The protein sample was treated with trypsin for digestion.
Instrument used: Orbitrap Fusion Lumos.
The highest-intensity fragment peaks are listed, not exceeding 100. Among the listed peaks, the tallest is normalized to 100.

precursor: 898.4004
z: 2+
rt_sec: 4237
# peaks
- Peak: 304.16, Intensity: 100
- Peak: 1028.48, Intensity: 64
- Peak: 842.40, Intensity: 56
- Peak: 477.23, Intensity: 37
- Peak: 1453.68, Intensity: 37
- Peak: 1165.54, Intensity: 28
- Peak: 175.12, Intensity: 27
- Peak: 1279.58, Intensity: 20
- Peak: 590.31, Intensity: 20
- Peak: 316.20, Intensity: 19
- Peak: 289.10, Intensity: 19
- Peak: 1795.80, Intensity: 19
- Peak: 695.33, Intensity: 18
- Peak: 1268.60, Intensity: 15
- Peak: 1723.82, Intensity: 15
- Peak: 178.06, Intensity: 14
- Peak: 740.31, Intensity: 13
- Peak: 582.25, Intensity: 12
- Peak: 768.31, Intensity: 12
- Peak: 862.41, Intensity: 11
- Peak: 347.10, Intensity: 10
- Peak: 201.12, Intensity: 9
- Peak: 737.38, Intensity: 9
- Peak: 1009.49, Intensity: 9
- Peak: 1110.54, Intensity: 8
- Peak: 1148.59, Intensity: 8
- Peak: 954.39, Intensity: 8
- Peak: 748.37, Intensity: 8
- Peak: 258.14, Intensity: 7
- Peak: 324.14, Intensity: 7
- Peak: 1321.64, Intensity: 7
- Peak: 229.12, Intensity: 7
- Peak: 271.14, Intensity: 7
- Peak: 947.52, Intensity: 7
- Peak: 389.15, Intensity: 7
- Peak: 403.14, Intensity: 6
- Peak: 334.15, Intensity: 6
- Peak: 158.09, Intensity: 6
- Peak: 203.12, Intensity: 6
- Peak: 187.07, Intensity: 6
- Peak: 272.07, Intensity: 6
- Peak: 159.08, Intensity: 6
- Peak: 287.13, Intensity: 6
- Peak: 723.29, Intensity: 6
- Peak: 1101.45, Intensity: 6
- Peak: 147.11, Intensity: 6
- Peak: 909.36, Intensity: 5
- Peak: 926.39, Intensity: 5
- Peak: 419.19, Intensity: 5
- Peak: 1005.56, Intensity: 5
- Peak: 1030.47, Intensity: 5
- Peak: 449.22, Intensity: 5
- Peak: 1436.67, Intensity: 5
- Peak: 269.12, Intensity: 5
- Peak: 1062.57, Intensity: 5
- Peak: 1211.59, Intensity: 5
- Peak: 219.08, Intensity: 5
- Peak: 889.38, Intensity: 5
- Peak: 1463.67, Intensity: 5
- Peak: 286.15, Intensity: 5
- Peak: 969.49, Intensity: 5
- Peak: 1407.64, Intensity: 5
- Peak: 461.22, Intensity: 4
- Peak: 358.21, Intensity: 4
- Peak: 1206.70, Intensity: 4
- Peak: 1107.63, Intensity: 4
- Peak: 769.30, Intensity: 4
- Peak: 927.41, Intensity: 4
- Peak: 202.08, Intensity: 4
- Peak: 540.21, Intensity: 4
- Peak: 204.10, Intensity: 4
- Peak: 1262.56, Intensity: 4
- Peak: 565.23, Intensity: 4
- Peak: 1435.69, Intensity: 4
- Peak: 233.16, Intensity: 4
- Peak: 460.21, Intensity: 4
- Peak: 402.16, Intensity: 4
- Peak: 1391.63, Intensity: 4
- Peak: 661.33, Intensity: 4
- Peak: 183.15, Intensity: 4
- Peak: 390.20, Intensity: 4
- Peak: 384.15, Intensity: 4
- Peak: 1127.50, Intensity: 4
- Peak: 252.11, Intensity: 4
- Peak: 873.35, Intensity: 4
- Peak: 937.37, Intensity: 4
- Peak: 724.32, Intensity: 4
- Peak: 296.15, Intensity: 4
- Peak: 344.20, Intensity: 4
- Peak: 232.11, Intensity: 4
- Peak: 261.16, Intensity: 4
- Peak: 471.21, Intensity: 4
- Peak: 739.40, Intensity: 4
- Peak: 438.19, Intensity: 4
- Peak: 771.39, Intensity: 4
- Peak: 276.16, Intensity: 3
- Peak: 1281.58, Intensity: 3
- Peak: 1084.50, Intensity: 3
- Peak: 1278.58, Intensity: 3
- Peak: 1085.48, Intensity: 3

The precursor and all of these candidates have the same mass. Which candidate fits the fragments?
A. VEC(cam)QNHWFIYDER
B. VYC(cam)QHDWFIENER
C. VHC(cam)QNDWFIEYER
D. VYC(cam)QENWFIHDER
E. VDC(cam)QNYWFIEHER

(A)

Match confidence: 99%
Interpreted peaks: 175.12 is y1, 304.16 is y2, 419.19 is y3, 582.25 is y4, 695.33 is y5, 842.40 is y6, 1028.48 is y7, 1165.54 is y8, 1279.58 is y9, 1407.64 is y10, 229.12 is b2, 389.15 is b3, 768.31 is b6, 954.39 is b7, 1101.45 is b8, 158.09 is y1-17, 286.15 is y2-18, 287.13 is y2-17, 402.16 is y3-17, 565.23 is y4-17, 1262.56 is y9-17, 201.12 is a2, 740.31 is a6, 926.39 is a7, 233.16 is internal FI-28, 252.11 is internal NH, 261.16 is internal FI, 289.10 is internal C(cam)Q, 296.15 is internal HW-28, 324.14 is internal HW, 334.15 is internal WF, 403.14 is internal C(cam)QN, 438.19 is internal NHW, 471.21 is internal HWF